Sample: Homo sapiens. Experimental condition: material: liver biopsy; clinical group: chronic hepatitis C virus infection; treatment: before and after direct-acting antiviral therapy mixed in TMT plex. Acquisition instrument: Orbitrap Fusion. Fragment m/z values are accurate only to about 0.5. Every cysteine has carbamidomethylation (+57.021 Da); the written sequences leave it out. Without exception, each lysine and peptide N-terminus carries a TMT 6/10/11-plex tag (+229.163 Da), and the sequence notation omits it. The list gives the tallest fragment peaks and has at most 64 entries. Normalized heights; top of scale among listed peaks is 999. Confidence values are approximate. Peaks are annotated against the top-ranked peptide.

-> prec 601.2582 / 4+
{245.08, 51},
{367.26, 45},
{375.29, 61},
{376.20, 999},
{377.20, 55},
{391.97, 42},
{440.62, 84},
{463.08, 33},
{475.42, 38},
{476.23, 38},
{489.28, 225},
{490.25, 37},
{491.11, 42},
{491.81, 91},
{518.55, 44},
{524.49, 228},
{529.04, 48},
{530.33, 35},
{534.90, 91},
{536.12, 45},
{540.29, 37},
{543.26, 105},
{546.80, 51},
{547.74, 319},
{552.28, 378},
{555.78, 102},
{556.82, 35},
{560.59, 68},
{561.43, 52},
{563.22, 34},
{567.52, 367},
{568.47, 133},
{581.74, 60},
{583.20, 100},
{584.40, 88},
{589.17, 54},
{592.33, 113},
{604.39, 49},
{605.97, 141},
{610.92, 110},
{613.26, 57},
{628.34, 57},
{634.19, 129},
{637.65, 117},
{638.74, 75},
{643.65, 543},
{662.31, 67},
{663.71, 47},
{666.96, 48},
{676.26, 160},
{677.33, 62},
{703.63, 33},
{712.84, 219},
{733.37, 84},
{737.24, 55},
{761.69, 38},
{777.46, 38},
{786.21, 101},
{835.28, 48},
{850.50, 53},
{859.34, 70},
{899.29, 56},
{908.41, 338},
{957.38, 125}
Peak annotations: 376.20 y1 +K; 489.28 y2 +I; 604.39 y3 +D; 733.37 y4 +E; 835.28 b12^2; 957.38 b14^2 +ED; 555.78 b8-H3PO4^2; 613.26 b9-H3PO4^2; 712.84 b11-H3PO4^2; 786.21 b12-H3PO4^2; 908.41 b14-H3PO4^2; 377.20 y1+i; 490.25 y2+i
Sequences that fit:
1) DIGS[+79.9663]EST[+79.9663]EDQAM[+15.9949]EDIK - 0.35
2) DIGS[+79.9663]ES[+79.9663]TEDQAM[+15.9949]EDIK - 0.35
3) DIGSES[+79.9663]T[+79.9663]EDQAM[+15.9949]EDIK - 0.30
Precursor neutral mass: 2401.004 Da